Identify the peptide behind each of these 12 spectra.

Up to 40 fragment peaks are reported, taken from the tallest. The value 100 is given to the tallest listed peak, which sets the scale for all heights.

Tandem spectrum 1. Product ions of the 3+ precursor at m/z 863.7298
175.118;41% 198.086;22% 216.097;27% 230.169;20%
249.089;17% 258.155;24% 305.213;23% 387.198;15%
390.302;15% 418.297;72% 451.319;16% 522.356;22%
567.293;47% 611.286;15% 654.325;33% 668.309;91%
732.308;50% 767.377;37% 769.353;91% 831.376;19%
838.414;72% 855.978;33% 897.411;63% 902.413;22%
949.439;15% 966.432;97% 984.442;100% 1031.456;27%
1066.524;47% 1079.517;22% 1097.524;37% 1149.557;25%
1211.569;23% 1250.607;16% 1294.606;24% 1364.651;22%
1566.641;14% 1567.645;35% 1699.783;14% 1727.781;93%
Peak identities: b6 984.442; b6-H2O 966.432; b4 769.353; y6-CH4SO 668.309; y8-CH4SO 838.414; b1 418.297; b5 897.411; y6 732.308; b2 567.293; y10-CH4SO 1066.524; y1 175.118; b7 1097.524; y7-CH4SO 767.377; b3 654.325; y9 1031.456; internal QS 216.097; b9-H2O 1294.606; y2-CH4SO 258.155; tag ion 305.213; b8 1211.569; y8 902.413; b7-H2O 1079.517; internal QS-H2O 198.086; y7 831.376; internal TM[+15.9949] 249.089; y5-CH4SO 611.286; a1 390.302; y3-CH4SO 387.198
Shortlist: {"[+304.2071]-LC[+45.9877]SDQSLNTM[+15.9949]VEAVGSHEM[+15.9949]R": 0.90}
Source protein: Perilipin-4 (Plin4, O88492)
Taxon: Mus musculus

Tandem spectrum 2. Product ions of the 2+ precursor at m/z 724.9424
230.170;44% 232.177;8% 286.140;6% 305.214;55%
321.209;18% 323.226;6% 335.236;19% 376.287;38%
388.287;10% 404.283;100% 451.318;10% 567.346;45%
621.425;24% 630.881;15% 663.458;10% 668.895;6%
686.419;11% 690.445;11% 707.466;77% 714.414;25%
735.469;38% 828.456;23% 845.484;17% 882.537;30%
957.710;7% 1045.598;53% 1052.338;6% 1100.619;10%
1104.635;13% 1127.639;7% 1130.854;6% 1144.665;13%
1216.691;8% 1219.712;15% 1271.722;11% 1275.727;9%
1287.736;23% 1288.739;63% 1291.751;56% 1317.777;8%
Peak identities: b1 404.283; tag ion 305.214; y6 1045.598; b2 567.346; y4 735.469; a1 376.287; y5 882.537; b3 714.414; y3 621.425; b4 828.456; b5++ 630.881; a3 686.419; b6 1317.777
Shortlist: {"(+304.21)-VYFNK(+304.21)GL": 0.99}
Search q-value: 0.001

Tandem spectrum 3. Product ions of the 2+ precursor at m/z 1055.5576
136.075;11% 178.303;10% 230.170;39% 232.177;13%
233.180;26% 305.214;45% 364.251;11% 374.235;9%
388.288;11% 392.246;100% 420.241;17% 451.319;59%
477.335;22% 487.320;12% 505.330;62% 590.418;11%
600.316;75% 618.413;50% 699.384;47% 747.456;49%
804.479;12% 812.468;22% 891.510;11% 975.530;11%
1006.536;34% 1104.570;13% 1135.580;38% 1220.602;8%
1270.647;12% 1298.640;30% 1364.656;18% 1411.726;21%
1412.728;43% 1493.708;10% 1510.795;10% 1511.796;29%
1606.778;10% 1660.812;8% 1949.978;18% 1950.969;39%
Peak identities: b1 392.246; y2 600.316; b2 505.330; y1 451.319; b3 618.413; b4 747.456; y3 699.384; tag ion 305.214; b8 1135.580; b7 1006.536; b9 1298.640; a2 477.335; y4 812.468; b10 1411.726; y6 1104.570; b5 804.479; a9 1270.647; b2-H2O 487.320; imm(Y) 136.075; b6 891.510; a3 590.418; y5 975.530; a1 364.251; b11 1510.795
Shortlist: {"[+304.2071]-SILEGSDEYLVC[+45.9877]K[+304.2071]": 0.90}

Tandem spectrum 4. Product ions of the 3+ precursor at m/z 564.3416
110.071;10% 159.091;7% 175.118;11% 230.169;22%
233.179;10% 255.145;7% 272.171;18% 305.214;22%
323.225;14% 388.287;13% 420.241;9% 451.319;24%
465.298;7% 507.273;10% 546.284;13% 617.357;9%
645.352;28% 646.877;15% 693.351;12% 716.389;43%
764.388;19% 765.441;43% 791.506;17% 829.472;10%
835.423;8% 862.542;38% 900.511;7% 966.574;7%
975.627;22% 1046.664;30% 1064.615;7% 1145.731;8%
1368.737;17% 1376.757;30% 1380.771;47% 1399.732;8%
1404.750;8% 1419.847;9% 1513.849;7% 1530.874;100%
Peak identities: tag ion 305.214; y2 272.171; y1 175.118; b7 1419.847; y2-NH3 255.145; y5++ 465.298
Shortlist: {"(+304.21)-IQTDPQK(+304.21)PR": 0.90}
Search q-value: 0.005
Source protein: Nephronectin (Npnt, Q91V88)
Taxon: Mus musculus

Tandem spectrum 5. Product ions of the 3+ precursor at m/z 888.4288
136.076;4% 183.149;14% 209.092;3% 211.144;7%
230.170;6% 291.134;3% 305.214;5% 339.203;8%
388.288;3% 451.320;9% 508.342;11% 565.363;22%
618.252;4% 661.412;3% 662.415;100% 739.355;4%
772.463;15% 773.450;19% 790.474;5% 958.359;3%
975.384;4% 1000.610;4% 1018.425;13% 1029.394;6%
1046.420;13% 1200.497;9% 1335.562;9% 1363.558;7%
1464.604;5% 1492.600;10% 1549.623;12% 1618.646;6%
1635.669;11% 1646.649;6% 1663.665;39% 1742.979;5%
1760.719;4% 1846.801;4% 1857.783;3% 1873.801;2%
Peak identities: y4 662.415; b12 1663.665; y3 565.363; y5-NH3 773.450; internal PI-CO 183.149; b6 1046.420; a6 1018.425; b11 1549.623; y2 508.342; a12 1635.669; b10 1492.600; b8 1200.497; a9 1335.562; y1 451.320; internal PIQ 339.203; internal PI 211.144; b9 1363.558; b12-NH3 1646.649; b6-NH3 1029.394; a10 1464.604; y5 790.474; tag ion 305.214; y7 1000.610; b13 1760.719; b3 739.355; internal PGYEGN 618.252; imm(Y) 136.076; b5 975.384; b5-NH3 958.359; b14 1873.801
Shortlist: {"[+304.2071]-RC[+45.9877]ESC[+45.9877]APGYEGNPIQPGGK[+304.2071]": 0.90}
Source protein: Basement membrane-specific heparan sulfate proteoglycan core protein (Hspg2, Q05793)
Taxon: Mus musculus

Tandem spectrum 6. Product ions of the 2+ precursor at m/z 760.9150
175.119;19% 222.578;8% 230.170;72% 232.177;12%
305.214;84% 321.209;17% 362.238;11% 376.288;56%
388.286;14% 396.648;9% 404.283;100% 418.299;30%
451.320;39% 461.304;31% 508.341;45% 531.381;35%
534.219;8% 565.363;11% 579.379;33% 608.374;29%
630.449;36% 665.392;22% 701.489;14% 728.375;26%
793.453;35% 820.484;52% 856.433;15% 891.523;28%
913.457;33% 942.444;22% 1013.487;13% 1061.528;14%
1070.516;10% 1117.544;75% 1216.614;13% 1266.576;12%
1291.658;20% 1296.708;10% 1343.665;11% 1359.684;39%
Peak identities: b1 404.283; tag ion 305.214; y8 1117.544; a1 376.288; y2 508.341; y1 451.320; b5 793.453; y6 913.457; y3 579.379; b2 461.304; b3 608.374; y4 728.375; b4 665.392; b6 942.444; y5 856.433; b7 1013.487; b8 1070.516
Shortlist: {"[+304.2071]-VGFGQC[+45.9877]AGK[+304.2071]": 0.90}
Source protein: Fumarylacetoacetase (Fah, P35505)
Taxon: Mus musculus

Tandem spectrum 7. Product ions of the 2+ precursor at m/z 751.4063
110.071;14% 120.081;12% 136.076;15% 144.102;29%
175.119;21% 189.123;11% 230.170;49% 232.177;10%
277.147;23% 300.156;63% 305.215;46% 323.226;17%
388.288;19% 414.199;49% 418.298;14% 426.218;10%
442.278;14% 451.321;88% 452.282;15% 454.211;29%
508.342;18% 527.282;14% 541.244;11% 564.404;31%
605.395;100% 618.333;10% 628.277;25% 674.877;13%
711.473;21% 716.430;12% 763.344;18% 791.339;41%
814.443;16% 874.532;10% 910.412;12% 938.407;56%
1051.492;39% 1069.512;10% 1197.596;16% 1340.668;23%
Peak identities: y1 451.321; b5 938.407; tag ion 305.215; b4 791.339; b6 1051.492; y2 564.404; b1 454.211; b3 628.277; y3 711.473; a4 763.344; imm(Y) 136.076; a5 910.412; imm(F) 120.081; b2 541.244; a1 426.218; y4 874.532
Shortlist: {"[+304.2071]-C[+45.9877]SSYFLK[+304.2071]": 0.90}
Source protein: Coiled-coil-helix-coiled-coil-helix domain-containing protein 7 (Chchd7, Q8K2Q5)
Taxon: Mus musculus

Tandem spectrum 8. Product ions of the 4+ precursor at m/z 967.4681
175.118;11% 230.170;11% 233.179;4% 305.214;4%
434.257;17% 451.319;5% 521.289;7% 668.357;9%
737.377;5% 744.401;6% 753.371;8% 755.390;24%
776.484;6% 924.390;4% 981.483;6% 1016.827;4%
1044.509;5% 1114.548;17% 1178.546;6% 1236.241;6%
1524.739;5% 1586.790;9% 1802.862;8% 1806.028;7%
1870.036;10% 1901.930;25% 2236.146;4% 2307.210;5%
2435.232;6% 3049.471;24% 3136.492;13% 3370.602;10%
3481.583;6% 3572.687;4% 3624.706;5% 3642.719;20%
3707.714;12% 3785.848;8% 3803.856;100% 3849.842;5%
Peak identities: b4 755.390; y12-CH4SO 1114.548; b1 434.257; y1 175.118; b3 668.357; y17-CH4SO 1586.790; y19-CH4SO 1802.862; b2 521.289; y22-CH4SO 2435.232; b6 981.483; y12 1178.546; y8-CH4SO 744.401; b4-H2O 737.377; b13++ 1044.509; tag ion 305.214
Shortlist: {"(+304.21)-ESFSPEEEEEAK(+304.21)SEGTSARPGSEAM(+15.99)VASSAR": 0.90}
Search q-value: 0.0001
Source protein: AHNAK nucleoprotein 2 (Ahnak2, A0A7N9VR94)
Taxon: Mus musculus

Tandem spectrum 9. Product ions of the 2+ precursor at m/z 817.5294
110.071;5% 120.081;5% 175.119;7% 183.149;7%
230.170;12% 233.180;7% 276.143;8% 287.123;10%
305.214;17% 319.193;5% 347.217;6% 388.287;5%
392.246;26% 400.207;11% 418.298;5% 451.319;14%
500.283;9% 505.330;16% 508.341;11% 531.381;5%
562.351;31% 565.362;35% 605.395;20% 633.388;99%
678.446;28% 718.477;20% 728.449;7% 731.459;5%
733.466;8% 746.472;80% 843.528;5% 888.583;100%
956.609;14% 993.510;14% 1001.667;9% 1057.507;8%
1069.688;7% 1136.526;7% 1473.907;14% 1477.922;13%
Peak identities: y6 888.583; b4 633.388; b5 746.472; y3 565.362; b3 562.351; y4 678.446; b1 392.246; a5 718.477; a4 605.395; tag ion 305.214; b2 505.330; y1 451.319; b7 956.609; y2 508.341; y7 1001.667; b8 1069.688; b6 843.528
Shortlist: {"(+304.21)-SLGAIPILGGK(+304.21)": 0.99}
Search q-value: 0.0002
Source protein: Solute carrier family 15 member 2 (Slc15a2, Q9ES07)
Taxon: Mus musculus

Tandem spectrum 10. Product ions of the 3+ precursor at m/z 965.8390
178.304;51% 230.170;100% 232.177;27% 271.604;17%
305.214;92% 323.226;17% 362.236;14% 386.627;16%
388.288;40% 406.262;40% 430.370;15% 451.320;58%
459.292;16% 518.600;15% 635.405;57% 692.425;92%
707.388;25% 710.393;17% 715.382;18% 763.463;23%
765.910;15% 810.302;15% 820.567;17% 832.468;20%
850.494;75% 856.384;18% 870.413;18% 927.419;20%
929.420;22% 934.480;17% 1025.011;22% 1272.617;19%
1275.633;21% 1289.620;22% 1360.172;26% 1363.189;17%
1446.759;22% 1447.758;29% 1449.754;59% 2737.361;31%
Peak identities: y4 692.425; tag ion 305.214; y6 850.494; y12 1449.754; y1 451.320; y3 635.405; b1 406.262; b8 M+1 1447.758; b4 707.388; y5 763.463; b8 1446.759; b6 927.419; b5 856.384; b2-H2O 459.292
Shortlist: {"[+304.2071]-TATEC[+45.9877]ASK[+304.2071]PGTTQDSAGPSK[+304.2071]": 0.90}
Source protein: Replication termination factor 2 (Rtf2, Q99K95)
Taxon: Mus musculus

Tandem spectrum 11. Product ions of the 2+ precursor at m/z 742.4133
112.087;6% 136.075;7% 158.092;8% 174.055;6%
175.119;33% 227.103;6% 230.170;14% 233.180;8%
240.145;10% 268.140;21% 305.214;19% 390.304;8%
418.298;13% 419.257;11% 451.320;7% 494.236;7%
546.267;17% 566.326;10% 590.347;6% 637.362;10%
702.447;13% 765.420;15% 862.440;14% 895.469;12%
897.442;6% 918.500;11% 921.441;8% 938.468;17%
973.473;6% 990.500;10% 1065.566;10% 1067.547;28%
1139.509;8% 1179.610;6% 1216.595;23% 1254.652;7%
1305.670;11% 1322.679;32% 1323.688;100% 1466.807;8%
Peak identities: y1 175.119; tag ion 305.214; b4 765.420; b1 419.257; y9 918.500; b3 637.362; b2 566.326; y10 1065.566; y1-NH3 158.092; imm(R-NH3) 112.087
Shortlist: {"(+304.21)-NFAQLTVSGSR": 0.99}
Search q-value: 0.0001
Source protein: Replication factor C subunit 4 (Rfc4, Q99J62)
Taxon: Mus musculus

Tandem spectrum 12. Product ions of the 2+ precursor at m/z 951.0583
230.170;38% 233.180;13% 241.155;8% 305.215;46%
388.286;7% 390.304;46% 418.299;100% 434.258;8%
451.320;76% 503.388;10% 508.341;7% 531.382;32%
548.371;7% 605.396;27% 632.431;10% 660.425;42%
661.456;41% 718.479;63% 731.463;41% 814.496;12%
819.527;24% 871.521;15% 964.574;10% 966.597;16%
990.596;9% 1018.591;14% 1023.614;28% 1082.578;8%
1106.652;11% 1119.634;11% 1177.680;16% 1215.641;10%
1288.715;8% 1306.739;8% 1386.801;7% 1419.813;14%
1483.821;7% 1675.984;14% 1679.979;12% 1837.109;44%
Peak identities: b1 418.299; y1 451.320; y4 718.479; tag ion 305.215; a1 390.304; b3 660.425; y3 661.456; b4 731.463; b2 531.382; y7 1023.614; y5 819.527; y6 966.597; b6-CH4SO 871.521; b7-CH4SO 1018.591; y11-CH4SO 1419.813; b5-CH4SO 814.496; y8-CH4SO 1106.652; b8-CH4SO 1119.634; a3 632.431; a2 503.388; b7 1082.578; y10-CH4SO 1306.739; b11-CH4SO 1386.801; y11 1483.821
Shortlist: {"(+304.21)-IIEAM(+15.99)GFTGPLK(+304.21)": 0.99}
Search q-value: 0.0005
Source protein: Ubiquinol-cytochrome c reductase complex assembly factor 1 (Uqcc1, Q9CWU6)
Taxon: Mus musculus

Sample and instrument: organism=Mus musculus. Cleaved with trypsin. Instrument used: Orbitrap Fusion Lumos.